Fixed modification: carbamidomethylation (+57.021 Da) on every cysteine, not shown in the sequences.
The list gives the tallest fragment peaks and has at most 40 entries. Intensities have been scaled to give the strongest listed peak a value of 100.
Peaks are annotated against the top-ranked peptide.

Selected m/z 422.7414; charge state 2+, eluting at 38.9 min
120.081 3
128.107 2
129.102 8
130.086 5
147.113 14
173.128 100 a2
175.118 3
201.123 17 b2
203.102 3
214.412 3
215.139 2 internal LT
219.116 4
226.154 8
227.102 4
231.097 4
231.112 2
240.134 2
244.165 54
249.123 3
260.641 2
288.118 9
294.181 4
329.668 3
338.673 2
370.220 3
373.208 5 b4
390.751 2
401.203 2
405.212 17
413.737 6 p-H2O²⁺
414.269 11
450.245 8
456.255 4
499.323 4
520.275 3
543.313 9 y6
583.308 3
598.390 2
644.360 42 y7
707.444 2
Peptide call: SLTAPVGVT
Reliability: toss-up, 60%
Also possible: none found
Precursor neutral mass: 843.468 Da

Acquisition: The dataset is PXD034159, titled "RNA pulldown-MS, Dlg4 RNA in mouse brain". Sample from Mus musculus. Sample conditions: material: brain lysate; extract: RNA pulldown eluate (biotin elution). Digestion was done with trypsin. Spectra from Q Exactive HF.